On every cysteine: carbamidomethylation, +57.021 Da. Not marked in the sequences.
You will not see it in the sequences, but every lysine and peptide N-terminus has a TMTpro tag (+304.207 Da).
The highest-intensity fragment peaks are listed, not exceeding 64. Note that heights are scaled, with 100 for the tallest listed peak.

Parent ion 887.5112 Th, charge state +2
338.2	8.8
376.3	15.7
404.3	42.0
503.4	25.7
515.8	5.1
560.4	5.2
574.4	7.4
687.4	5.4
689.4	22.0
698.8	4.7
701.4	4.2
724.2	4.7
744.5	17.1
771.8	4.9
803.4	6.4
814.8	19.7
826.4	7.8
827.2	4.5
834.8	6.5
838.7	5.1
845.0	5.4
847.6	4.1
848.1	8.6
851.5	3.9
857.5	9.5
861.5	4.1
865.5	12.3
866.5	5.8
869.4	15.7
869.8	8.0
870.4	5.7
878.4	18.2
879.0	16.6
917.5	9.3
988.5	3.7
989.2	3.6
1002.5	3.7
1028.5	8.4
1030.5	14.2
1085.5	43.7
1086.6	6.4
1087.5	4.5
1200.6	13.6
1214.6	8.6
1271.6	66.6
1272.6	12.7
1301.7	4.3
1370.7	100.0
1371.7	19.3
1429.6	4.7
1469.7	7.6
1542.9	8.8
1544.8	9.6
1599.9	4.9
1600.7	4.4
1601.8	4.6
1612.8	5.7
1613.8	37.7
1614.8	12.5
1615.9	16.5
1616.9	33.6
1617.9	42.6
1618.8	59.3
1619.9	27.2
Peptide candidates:
  VVGEGGNLGLTQLGR (confidence 99%)
Chemical formula: C70[13C]7H133N21[15N]2O24 | Error: +0.5 ppm | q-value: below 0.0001 | Residues the ladder does not order: none
What each peak is: 1370.7 = y14+, 1271.6 = y13+, 1085.5 = y11+, 404.3 = b1+, 503.4 = b2+, 689.4 = b4+, 1371.7 = y14+ isotope, 878.4 = precursor-H2O++, 744.5 = y7+, 376.3 = a1+, 1030.5 = b8+, 1200.6 = b10+, 1272.6 = y13+ isotope, 857.5 = y8+, 917.5 = b7+, 1542.9 = b13+, 1214.6 = y12+, 1028.5 = y10+, 574.4 = y5+, 803.4 = b6+, 1086.6 = y11+ isotope, 687.4 = y6+, 560.4 = b3+, 1599.9 = b14+, 1429.6 = b12+, 1087.5 = b9+, 1600.7 = b14+ isotope, 1301.7 = b11+, 1002.5 = a8+

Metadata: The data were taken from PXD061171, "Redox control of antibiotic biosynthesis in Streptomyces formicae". Source organism: Streptomyces formicae. Sample conditions: material: whole-cell biomass; medium: SFM agar; time: 5 days growth. Digested with trypsin. These are CID spectra acquired on Orbitrap Eclipse. Expect fragment mass errors of up to 0.5 m/z.